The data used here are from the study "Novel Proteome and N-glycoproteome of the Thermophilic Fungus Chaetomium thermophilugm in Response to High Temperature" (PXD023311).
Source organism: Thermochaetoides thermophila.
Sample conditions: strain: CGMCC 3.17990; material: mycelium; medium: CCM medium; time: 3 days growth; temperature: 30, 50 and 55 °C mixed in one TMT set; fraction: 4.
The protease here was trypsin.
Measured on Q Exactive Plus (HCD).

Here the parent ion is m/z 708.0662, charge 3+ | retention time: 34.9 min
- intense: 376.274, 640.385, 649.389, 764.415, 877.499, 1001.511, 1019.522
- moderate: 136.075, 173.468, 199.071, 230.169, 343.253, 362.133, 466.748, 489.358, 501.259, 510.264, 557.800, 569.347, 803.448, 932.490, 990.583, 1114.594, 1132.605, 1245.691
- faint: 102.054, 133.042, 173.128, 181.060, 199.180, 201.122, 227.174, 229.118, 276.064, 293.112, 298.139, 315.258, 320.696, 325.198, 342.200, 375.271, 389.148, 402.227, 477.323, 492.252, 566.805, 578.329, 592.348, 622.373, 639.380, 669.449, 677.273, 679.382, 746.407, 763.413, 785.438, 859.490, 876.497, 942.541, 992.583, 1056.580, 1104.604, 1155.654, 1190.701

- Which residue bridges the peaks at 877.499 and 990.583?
  The spacing of 113.084 matches leucine or isoleucine (L/I), whose residue mass is 113.084.

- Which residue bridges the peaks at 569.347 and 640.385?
  Gap of 71.038 observed, consistent with residue mass 71.037 for alanine (A).

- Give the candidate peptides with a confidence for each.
  [+229.1629]-IPEAYESLILDC[+57.0215]LK[+229.1629]
Confidence in the match: 99%

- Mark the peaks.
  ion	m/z
immonium E	102.054
immonium C(cam)	133.042
immonium Y	136.075
internal-SL-CO	173.128
internal-LI-CO	199.180
internal-SL	201.122
internal-LI	227.174
internal-LD	229.118
tag ion	230.169
internal-DC[+57.0215]	276.064
internal-YE	293.112
internal-PEA	298.139
a1+	315.258
y3++	325.198
internal-ILD	342.200
b1+	343.253
y1+	376.274
internal-LDC[+57.0215]	389.148
y2+	489.358
b3+	569.347
b4-H2O+	622.373
b4+	640.385
y3+	649.389
internal-PEAYES	677.273
y4-H2O+	746.407
y4+	764.415
b5-H2O+	785.438
b5+	803.448
y5-H2O+	859.490
y5+	877.499
b6+	932.490
y6+	990.583
b7-H2O+	1001.511
b7+	1019.522
a8+	1104.604
b8-H2O+	1114.594
b8+	1132.605
y8+	1190.701
b9+	1245.691

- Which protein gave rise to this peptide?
  Glucose-6-phosphate 1-dehydrogenase (CTHT_0057650, G0SCL4, Chaetomium thermophilum), residues 416 to 429.

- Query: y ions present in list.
  y1, y2, y3, y4, y5, y6 and y8.

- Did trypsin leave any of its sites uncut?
  No missed sites.